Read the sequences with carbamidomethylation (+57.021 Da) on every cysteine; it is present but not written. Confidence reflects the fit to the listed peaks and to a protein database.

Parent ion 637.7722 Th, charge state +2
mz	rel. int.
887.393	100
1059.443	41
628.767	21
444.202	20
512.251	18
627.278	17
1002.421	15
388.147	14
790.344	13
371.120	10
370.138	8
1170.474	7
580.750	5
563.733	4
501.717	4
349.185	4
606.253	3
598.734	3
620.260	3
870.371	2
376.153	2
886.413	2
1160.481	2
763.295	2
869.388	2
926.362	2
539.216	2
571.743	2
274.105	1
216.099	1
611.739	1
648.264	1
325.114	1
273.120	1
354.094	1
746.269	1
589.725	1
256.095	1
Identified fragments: 349.185 -> y3 +SSR; 512.251 -> y4 +Y; 627.278 -> y5 +D; 790.344 -> y6 +Y; 887.393 -> y7 +P; 444.202 -> y7²⁺; 1002.421 -> y8 +D; 501.717 -> y8²⁺; 1059.443 -> y9 +G; 1160.481 -> y10 +T; 580.750 -> y10²⁺; 216.099 -> b2 +NT; 273.120 -> b3 +G; 388.147 -> b4 +D; 648.264 -> b6 +PY; 763.295 -> b7 +D; 926.362 -> b8 +Y; 869.388 -> y7-H2O; 870.371 -> y7-NH3; 571.743 -> y10-H2O²⁺; 256.095 -> b3-NH3; 370.138 -> b4-H2O; 371.120 -> b4-NH3; 746.269 -> b7-NH3; 628.767 -> precursor-H2O²⁺; 274.105 -> TGD internal; 376.153 -> DPY internal; 539.216 -> PYDY internal
Candidate sequences: {"NTGDPYDYSSR": "high, 99%"}
PTMs: none
Theoretical neutral mass: 1273.5211 Da
Explained intensity: 92%
Neutral mass: 1273.530 Da

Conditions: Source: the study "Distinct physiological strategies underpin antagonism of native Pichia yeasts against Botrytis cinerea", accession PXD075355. Organisms in this study: Pichia kudriavzevii and Pichia kluyveri. The sample: material: cells from culture; treatment: mono-culture. Enzyme: trypsin. For these measurements the instrument was timsTOF Pro.